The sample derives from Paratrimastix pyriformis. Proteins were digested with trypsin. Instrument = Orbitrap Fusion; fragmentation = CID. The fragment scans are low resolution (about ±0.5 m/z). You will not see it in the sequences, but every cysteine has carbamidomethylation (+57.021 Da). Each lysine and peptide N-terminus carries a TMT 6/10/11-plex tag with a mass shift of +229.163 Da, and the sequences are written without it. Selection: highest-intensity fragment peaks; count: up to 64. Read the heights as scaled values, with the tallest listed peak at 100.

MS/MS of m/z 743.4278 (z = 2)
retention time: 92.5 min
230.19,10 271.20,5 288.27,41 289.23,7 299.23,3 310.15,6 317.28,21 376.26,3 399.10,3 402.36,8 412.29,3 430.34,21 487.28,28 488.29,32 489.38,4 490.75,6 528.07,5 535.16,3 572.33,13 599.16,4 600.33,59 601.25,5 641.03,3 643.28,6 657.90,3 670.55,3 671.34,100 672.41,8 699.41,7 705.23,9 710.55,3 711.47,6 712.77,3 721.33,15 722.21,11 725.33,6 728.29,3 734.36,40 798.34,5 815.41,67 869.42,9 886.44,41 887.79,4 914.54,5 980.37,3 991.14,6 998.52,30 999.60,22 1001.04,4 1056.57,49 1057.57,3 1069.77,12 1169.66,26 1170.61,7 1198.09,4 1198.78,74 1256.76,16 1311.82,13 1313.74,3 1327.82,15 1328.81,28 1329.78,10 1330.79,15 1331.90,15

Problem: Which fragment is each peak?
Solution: y2+ +LR = 288.27 | y4+ +AE = 488.29 | y7+ +PTE = 815.41 | y8+ +A = 886.44 | y10+ +GL = 1056.57 | y11+ +L = 1169.66 | b1+ +S = 317.28 | b2+ +L = 430.34 | b3+ +G = 487.28 | b4+ +L = 600.33 | b5+ +A = 671.34 | b8+ +PTE = 998.52 | b9+ +A = 1069.77 | b10+ +E = 1198.78 | b11+ +L = 1311.82 | y2-NH3+ = 271.20 | y7-NH3+ = 798.34 | b2-H2O+ = 412.29 | a2+ = 402.36 | a4+ = 572.33 | b7+ or y8-NH3+ = 869.42 | parent-H2O++ = 734.36 | y4+ M+1 = 489.38 | b4+ M+1 = 601.25 | b5+ M+1 = 672.41 | y10+ M+1 = 1057.57

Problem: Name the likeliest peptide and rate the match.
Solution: SLGLAPTEAELR
Assignment confidence: very high, 99%
Other candidates: none

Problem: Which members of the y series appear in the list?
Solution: y2, y4, y7, y8, y10 and y11.